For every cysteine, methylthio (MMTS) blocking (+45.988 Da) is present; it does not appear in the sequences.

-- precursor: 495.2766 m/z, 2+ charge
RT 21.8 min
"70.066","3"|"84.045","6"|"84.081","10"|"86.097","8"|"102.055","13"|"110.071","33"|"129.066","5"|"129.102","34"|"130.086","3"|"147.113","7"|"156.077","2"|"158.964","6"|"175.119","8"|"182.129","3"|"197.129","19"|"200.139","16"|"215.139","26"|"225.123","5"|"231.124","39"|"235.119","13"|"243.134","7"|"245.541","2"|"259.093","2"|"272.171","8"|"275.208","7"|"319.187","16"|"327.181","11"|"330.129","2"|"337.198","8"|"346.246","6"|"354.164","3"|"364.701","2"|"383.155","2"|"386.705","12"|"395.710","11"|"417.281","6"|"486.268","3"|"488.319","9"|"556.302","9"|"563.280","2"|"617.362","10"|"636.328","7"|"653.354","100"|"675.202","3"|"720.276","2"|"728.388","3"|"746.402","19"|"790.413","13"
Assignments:
m/z 175.119: y1
m/z 556.302: y4
m/z 653.354: y5
m/z 327.181: y5^2
m/z 790.413: y6
m/z 395.710: y6^2
m/z 200.139: b2
m/z 337.198: b3
m/z 636.328: y5-NH3
m/z 182.129: b2-H2O
m/z 319.187: b3-H2O
m/z 486.268: prec-H2O^2
m/z 235.119: HP internal
m/z 70.066: immonium P
m/z 84.081: immonium K-NH3
m/z 86.097: immonium L/I
m/z 110.071: immonium H
Assignment: AKHPHLMR, probability 0.95
Modifications: none
Chemical formula: C43H72N16O9S
Precursor error: -0.2 ppm
Share of listed intensity explained: 50%
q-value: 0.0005
Organism: Saccharomyces cerevisiae
Residues the ladder does not order: A1-K2, H5-M7

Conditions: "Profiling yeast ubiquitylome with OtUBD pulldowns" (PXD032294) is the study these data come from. The sample originates from Saccharomyces cerevisiae. Experimental condition: material: whole cell lysate, affinity pulldown eluate; medium: YPD; time: mid-exponential phase. For digestion, trypsin was used. Which instrument? Q Exactive.